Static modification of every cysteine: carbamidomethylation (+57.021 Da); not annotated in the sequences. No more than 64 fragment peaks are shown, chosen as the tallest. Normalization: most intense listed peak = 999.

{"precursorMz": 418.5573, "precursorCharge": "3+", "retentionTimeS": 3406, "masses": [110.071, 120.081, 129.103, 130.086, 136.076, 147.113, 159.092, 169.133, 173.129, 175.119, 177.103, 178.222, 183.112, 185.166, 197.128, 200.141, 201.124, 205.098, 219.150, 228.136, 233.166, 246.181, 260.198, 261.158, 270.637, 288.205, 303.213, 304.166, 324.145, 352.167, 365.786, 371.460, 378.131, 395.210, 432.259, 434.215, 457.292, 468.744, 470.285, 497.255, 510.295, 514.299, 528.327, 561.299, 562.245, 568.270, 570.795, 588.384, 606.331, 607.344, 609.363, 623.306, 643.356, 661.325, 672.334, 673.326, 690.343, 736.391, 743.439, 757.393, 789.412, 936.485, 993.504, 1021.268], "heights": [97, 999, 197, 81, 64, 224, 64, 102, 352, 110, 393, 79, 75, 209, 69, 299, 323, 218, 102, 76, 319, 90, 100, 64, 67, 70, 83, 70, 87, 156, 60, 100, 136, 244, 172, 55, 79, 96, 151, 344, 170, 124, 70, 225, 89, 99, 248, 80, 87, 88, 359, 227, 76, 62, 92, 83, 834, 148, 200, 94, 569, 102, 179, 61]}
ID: IFGFVEEERK
Match confidence: secure
Modified residues: none
Bonds covered: 9 of 9
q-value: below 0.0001
Precursor neutral mass: 1252.650 Da
Peak labels:
ion	m/z
immonium F	120.08
y1-H2O	129.10
y1-NH3	130.09
y1	147.11
FG-CO internal	177.10
FG internal	205.10
a2	233.17
b2	261.16
y2	303.21
GFV internal	304.17
FGF internal	352.17
y6^2	395.21
y3	432.26
y7^2	468.74
y8^2	497.26
y4	561.30
y9^2	570.80
y5-H2O	672.33
y5-NH3	673.33
y5	690.34
y6	789.41
y7	936.49
y8	993.50

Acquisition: The proteins had been digested by trypsin. MS/MS on Orbitrap Fusion Lumos, fragmentation by HCD.